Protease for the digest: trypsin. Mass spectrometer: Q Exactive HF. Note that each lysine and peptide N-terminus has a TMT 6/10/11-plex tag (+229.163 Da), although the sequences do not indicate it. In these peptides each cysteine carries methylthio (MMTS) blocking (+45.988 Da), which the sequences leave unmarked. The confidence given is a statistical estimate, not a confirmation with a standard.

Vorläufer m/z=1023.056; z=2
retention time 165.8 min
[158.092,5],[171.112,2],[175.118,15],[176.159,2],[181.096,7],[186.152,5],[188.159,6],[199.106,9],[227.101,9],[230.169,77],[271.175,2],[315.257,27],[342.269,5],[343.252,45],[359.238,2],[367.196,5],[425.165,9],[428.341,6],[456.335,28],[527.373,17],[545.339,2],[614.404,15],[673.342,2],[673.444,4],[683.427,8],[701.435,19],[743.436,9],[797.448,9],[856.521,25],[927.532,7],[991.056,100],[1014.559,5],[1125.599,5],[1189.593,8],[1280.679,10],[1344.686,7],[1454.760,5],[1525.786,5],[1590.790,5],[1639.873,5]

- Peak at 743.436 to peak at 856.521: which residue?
  The gap comes to 113.085. The residue that fits is leucine or isoleucine (L/I), residue mass 113.084.

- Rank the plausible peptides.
  IIASSPEM[+15.9949]DLPTVSALR
How sure: confident, 99%

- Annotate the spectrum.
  {"y1+ +R": 175.118, "y3+ +AL": 359.238, "y5+ +VS": 545.339, "y7+ +PT": 743.436, "y8+ +L": 856.521, "y12+": 1344.686, "b1+ +I": 343.252, "b2+ +I": 456.335, "b3+ +A": 527.373, "b4+ +S": 614.404, "b5+ +S": 701.435, "b7+ +PE": 927.532, "b9+ +M[+15.9949]D": 1189.593, "y1-NH3+": 158.092, "y2-NH3+": 271.175, "y12-CH4SO+": 1280.679, "y15-CH4SO+": 1525.786, "b5-H2O+": 683.427, "b9-CH4SO+": 1125.599, "a1+": 315.257, "a2+": 428.341, "a5+": 673.444, "precursor-CH4SO++": 991.056, "PT-CO internal": 171.112, "PT-H2O internal": 181.096, "PT internal": 199.106, "PE internal": 227.101, "cleaved tag": 230.169}